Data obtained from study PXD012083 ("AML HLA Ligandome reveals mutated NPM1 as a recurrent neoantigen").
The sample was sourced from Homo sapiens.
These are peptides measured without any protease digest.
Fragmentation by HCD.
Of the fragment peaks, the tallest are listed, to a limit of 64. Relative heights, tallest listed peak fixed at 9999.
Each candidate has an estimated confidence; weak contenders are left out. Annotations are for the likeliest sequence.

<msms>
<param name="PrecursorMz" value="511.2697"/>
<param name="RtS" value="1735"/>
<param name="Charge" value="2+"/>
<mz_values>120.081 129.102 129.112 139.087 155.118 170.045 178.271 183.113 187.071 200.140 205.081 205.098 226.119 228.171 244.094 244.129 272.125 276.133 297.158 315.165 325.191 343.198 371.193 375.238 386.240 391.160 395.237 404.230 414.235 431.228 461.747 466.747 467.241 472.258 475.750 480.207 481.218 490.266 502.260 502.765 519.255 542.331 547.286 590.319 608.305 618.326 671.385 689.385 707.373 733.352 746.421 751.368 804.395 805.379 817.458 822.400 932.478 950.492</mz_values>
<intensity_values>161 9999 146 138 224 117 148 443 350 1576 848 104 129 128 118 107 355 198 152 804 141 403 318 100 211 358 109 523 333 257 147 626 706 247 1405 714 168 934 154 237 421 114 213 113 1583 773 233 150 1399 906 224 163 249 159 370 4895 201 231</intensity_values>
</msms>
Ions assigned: 205.081 is y2 +DA | 480.207 is y5 +FGA | 608.305 is y6 +K | 707.373 is y7 +V | 822.400 is y8 +D | 950.492 is y9 +K | 475.750 is y9++ | 200.140 is b2 +AK | 315.165 is b3 +D | 414.235 is b4 +V | 542.331 is b5 +K | 746.421 is b7 +FG | 817.458 is b8 +A | 932.478 is b9 +D | 466.747 is b9++ | 187.071 is y2-H2O | 804.395 is y8-H2O | 805.379 is y8-NH3 | 467.241 is y9-NH3++ | 183.113 is b2-NH3 | 297.158 is b3-H2O | 671.385 is b6-H2O | 386.240 is a4 | 502.260 is prec-H2O++ | 205.098 is internal FG | 228.171 is internal VK | 244.094 is internal GAD | 244.129 is internal KD | 276.133 is internal FGA | 343.198 is internal KDV | 375.238 is internal VKF | 391.160 is internal FGAD | 404.230 is internal KFGA | 490.266 is internal DVKF | 120.081 is imm. F
Hits:
1. AKDVKFGADA (0.99)
Modified residues: none
Chemical formula: C45H72N12O15
Calculated mass: 1020.5240 Da
Bonds covered: 8 of 9
Neutral mass: 1020.525 Da
Stretches of unproven order: F6-G7